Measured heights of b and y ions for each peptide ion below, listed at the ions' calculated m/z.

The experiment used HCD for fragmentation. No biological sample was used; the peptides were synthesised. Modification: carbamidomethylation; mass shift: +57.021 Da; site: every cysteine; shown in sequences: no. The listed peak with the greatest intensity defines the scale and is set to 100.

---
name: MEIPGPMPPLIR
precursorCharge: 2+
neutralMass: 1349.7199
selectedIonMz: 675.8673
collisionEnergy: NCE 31
peak_mz: [175.119,261.090,374.174,412.247,440.757,489.284,498.340,545.826,595.393,726.433,823.486,880.507,977.560,1090.644]
int: [4,73,9,25,5,87,4,12,63,6,20,32,100,3]
ann: ["y1","b2","b3","y7²⁺","y8²⁺","y9²⁺","y4","y10²⁺","y5","y6","y7","y8","y9","y10"]

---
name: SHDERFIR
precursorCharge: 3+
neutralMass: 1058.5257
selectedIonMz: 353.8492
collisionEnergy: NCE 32
peak_mz: [175.119,225.098,288.203,296.190,340.125,360.711,418.225,435.271,486.754]
int: [40,37,11,24,9,100,65,36,12]
ann: ["y1","b2","y2","y4²⁺","b3","y5²⁺","y6²⁺","y3","y7²⁺"]

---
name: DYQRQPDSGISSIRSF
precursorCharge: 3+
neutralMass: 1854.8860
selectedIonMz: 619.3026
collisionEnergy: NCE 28
peak_mz: [166.086,253.118,279.098,346.162,348.687,394.688,407.156,409.219,452.201,495.717,522.303,524.228,563.257,580.770,583.296,609.336,624.286,691.316,696.367,725.376,788.369,789.405,809.452,866.473,903.396,953.505,990.428,1047.449,1068.532,1160.533,1165.585]
int: [3,1,6,2,4,1,2,5,3,4,11,10,7,4,7,26,2,19,100,12,1,18,6,9,6,9,3,28,2,3,2]
ann: ["y1","y2","b2","b5²⁺","y6²⁺","b6²⁺","b3","y3","b7²⁺","b8²⁺","y4","b9²⁺","b4","b10²⁺","y11²⁺","y5","b11²⁺","b5","y6","y13²⁺","b6","y14²⁺","y7","y8","b7","y9","b8","b9","y10","b10","y11"]

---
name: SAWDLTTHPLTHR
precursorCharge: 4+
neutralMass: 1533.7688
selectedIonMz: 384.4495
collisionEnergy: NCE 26
peak_mz: [159.076,175.119,312.185,380.714,413.226,431.238,454.226,460.183,481.762,526.310,538.304,595.817,623.362,760.421,861.469,962.517]
int: [24,13,33,24,16,16,21,4,41,10,20,45,100,11,5,3]
ann: ["b2","y1","y5²⁺","y6²⁺","y3","y7²⁺","b12³⁺","b4","y8²⁺","y4","y9²⁺","y10²⁺","y5","y6","y7","y8"]

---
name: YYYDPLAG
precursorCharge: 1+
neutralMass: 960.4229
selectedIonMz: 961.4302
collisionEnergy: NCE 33
peak_mz: [147.076,260.160,327.134,357.213,472.240,490.197,605.224,702.277,815.361,886.398]
int: [3,13,65,100,8,7,25,9,8,9]
ann: ["y2","y3","b2","y4","y5","b3","b4","b5","b6","b7"]

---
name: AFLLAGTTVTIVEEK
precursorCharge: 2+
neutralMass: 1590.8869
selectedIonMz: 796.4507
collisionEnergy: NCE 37
peak_mz: [147.113,219.113,276.155,332.197,405.198,445.281,504.266,516.318,573.340,617.350,718.398,817.467,918.514,1019.562,1076.583,1147.620,1260.705]
int: [6,100,9,51,10,4,25,3,2,11,18,6,8,2,18,14,5]
ann: ["y1","b2","y2","b3","y3","b4","y4","b5","b6","y5","y6","y7","y8","y9","y10","y11","y12"]

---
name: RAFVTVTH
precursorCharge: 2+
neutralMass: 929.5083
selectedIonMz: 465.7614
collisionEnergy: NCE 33
peak_mz: [156.077,257.124,356.193,375.214,388.227,474.282,575.330,674.398,775.446]
int: [100,24,1,2,1,6,19,19,22]
ann: ["y1","y2","y3","b3","b7²⁺","b4","b5","b6","b7"]

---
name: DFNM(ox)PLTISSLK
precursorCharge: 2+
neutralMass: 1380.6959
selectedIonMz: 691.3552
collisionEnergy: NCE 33
peak_mz: [147.113,260.197,263.103,347.229,377.146,429.768,434.261,503.286,524.181,547.345,560.308,648.393,761.477,858.529,1005.565,1119.608]
int: [9,4,18,6,30,3,19,4,13,12,2,17,6,100,8,4]
ann: ["y1","y2","b2","y3","b3","y8²⁺","y4","y9²⁺","b4","y5","y10²⁺","y6","y7","y8","y9","y10"]

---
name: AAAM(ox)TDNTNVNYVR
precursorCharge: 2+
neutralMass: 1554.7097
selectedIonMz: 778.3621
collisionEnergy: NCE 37
peak_mz: [143.081,175.119,214.119,274.187,437.251,551.294,650.362,764.405,865.453,979.496,1094.522,1195.570]
int: [75,84,86,30,49,60,25,50,53,89,73,100]
ann: ["b2","y1","b3","y2","y3","y4","y5","y6","y7","y8","y9","y10"]